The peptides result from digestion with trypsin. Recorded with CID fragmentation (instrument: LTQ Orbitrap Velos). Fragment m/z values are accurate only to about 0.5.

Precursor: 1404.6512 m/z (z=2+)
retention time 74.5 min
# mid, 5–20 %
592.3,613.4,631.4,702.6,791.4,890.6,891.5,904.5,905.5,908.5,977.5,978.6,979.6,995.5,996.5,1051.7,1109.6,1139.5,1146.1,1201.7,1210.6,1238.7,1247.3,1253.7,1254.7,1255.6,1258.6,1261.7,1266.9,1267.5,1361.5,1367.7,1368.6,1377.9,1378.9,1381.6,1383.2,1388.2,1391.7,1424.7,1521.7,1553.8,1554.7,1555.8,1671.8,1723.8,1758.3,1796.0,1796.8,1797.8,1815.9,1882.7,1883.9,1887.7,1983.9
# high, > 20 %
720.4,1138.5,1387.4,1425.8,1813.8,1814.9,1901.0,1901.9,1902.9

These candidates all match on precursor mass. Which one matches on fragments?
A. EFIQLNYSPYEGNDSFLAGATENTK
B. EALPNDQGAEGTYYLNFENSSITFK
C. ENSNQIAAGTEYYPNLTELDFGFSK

Final answer: A, EFIQLNYSPYEGNDSFLAGATENTK. A count of matched b and y ions gives 20 for A, 2 for B and 1 for C.

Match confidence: very strong
Explained peaks: 592.3 is y5, 613.4 is b5-H2O, 631.4 is b5, 720.4 is y7, 791.4 is y8, 890.6 is b7-H2O, 891.5 is b7-NH3, 904.5 is y9, 905.5 is y9 isotope, 908.5 is b7, 977.5 is b8-H2O, 978.6 is b8-NH3, 995.5 is b8, 996.5 is b8 isotope, 1051.7 is y10, 1138.5 is y11, 1139.5 is y11 isotope, 1146.1 is y21++, 1210.6 is y22++, 1238.7 is b10-NH3, 1253.7 is y12, 1255.6 is b10, 1266.9 is y23++, 1367.7 is y13 or b11-NH3, 1424.7 is y14, 1553.8 is y15, 1813.8 is y17, 1814.9 is y17 isotope, 1887.7 is b16-NH3, 1901.0 is y18, 1901.9 is y18 isotope